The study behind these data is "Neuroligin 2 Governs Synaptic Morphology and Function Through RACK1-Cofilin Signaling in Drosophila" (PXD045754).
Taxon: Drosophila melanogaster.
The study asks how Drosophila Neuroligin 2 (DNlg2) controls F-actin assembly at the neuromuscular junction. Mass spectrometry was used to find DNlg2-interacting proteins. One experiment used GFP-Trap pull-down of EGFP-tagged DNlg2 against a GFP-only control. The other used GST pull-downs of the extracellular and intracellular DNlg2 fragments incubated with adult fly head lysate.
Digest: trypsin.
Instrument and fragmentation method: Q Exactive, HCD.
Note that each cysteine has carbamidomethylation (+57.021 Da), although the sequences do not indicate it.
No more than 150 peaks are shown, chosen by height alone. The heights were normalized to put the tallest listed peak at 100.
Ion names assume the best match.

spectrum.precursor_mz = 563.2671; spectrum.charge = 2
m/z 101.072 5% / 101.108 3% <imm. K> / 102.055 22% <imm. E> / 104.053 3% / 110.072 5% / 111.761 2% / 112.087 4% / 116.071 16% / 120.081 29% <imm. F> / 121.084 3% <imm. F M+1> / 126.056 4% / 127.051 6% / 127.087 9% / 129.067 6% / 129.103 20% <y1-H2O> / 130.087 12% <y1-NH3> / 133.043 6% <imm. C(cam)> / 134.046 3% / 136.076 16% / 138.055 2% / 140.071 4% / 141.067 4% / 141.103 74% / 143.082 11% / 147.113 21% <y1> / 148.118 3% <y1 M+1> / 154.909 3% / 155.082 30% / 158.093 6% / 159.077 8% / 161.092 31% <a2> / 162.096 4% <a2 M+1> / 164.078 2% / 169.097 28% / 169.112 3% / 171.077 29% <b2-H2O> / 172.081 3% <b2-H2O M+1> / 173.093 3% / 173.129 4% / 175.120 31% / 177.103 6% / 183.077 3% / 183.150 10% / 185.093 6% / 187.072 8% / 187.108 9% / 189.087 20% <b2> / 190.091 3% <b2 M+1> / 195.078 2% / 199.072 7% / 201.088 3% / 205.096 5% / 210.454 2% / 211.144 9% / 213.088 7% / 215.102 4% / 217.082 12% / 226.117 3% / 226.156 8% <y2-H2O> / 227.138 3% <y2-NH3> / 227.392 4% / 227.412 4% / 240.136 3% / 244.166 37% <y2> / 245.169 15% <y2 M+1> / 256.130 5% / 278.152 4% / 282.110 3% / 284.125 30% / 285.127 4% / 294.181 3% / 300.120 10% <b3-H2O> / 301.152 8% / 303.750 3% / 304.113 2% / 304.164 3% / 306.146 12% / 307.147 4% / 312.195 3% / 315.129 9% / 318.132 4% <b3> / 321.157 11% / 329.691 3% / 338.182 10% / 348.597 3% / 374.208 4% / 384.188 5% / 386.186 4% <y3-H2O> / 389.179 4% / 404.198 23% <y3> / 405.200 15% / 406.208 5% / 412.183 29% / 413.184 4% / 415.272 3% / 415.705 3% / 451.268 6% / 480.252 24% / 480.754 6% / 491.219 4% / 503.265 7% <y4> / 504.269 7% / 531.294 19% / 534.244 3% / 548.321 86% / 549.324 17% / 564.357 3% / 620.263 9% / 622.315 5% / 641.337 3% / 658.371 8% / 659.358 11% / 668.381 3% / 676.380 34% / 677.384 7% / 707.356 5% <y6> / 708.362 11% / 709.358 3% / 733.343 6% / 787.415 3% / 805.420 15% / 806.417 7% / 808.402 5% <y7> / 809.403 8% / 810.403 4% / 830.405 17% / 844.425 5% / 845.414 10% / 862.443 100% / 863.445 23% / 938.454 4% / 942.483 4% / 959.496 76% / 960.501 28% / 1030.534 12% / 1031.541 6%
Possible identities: {"TSETGFVCPK": "secure"}
Precursor error: +2.2 ppm
Cleavages seen: 7 of 9
Neutral mass: 1124.520 Da